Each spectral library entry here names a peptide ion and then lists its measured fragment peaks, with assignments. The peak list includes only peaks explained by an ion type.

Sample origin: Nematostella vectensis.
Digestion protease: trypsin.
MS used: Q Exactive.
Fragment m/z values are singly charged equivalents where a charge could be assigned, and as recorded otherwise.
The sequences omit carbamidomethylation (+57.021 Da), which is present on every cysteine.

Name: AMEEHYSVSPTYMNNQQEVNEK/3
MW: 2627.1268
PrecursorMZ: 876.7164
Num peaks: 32
181.097 15 internal-PT-H2O
199.107 7 internal-PT
258.145 7 y2-H2O+
276.155 24 y2+
373.171 31 y3-NH3+
390.198 78 y3+
488.188 6 internal-MNNQ
489.266 39 y4+
566.240 9 b10++
570.231 8 a5+
598.229 15 b5+
608.269 7 y10-H2O++
618.306 36 y5+
746.364 47 y6+
761.292 39 b6+
830.309 12 b7-H2O+
848.329 15 b7+
857.388 20 y7-NH3+
874.422 8 y7+
929.385 42 b8-H2O+
947.388 45 b8+
971.439 8 y8-NH3+
988.469 13 y8+
1016.412 38 b9-H2O+
1034.424 100 b9+
1085.486 12 y9-NH3+
1102.511 51 y9+
1214.509 68 b11-H2O+
1232.516 7 b11+
1233.540 49 y10+
1379.575 11 y11-NH3+
1396.592 11 y11+
Certainty: 0.99

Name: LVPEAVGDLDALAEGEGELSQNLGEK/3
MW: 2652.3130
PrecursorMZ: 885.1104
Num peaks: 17
185.165 9 a2+
213.160 6 b2+
258.145 15 y2-H2O+
333.178 19 y3+
446.261 5 y4+
560.305 8 y5+
609.362 4 b6+
688.363 9 y6+
775.393 29 y7+
888.480 27 y8+
1057.521 4 y10-NH3+
1074.551 34 y10+
1080.555 6 b11+
1099.522 100 y22-NH3++
1260.610 19 y12+
1389.636 13 y13+
1460.688 6 y14+
Certainty: 0.99

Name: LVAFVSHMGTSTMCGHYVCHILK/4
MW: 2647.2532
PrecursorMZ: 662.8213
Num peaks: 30
104.053 6 imm. M
110.072 61 imm. H
120.081 30 imm. F
129.102 24 y1-H2O+
130.086 9 y1-NH3+
133.043 7 imm. C(cam)
136.076 16 imm. Y
147.113 16 y1+
185.165 100 a2+
213.160 34 b2+
242.186 3 y2-H2O+
260.197 21 y2+
284.197 4 b3+
318.181 7 internal-VAF
324.165 3 internal-VSH
356.139 8 internal-SHM
373.276 5 y3+
411.181 3 internal-CHI
524.262 4 internal-CHIL
643.810 3 y10++
670.373 5 y5+
769.438 9 y6+
812.703 4 y21+++
932.504 8 y7+
1126.574 5 y9+
1763.797 21 y15+
1894.841 10 y16+
2031.899 12 y17+
2118.926 10 y18+
2217.999 3 y19+
Certainty: 0.99

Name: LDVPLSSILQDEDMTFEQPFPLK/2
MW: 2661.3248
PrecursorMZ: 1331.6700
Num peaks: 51
183.149 19 internal-PL-CO
201.123 3 a2+
211.144 16 internal-PL
217.134 3 internal-PF-CO
229.119 7 b2+
242.150 3 internal-LQ
245.128 3 internal-PF
280.166 13 internal-PLS-H2O
298.176 27 internal-PLS
310.212 3 internal-VPL
312.155 2 internal-DVP
328.188 5 b3+
357.250 47 y3+
385.209 9 internal-PLSS
397.246 5 a4+
401.238 3 internal-LSSI
425.240 13 b4+
498.293 13 internal-PLSSI
504.318 4 y4+
538.323 7 b5+
597.356 4 a6+
601.372 58 y5+
607.345 3 b6-H2O+
611.377 14 internal-PLSSIL
625.354 5 b6+
694.377 12 b7-H2O+
729.429 10 y6+
797.475 3 a8+
807.464 15 b8-H2O+
825.470 11 b8+
858.469 16 y7+
938.562 5 b9+
1005.543 20 y8+
1066.608 3 b10+
1106.588 22 y9+
1237.635 21 y10+
1352.653 25 y11+
1463.701 3 y12-H2O+
1481.694 32 y12+
1596.723 61 y13+
1706.788 6 y14-H2O+
1707.761 33 y14-NH3+
1724.783 23 y14+
1725.777 29 y14+ isotope
1837.865 100 y15+
1950.959 11 y16+
2037.998 10 y17+
2125.032 11 y18+
2238.101 3 y19+
2317.137 21 y20-H2O+
2335.150 63 y20+
Certainty: 0.99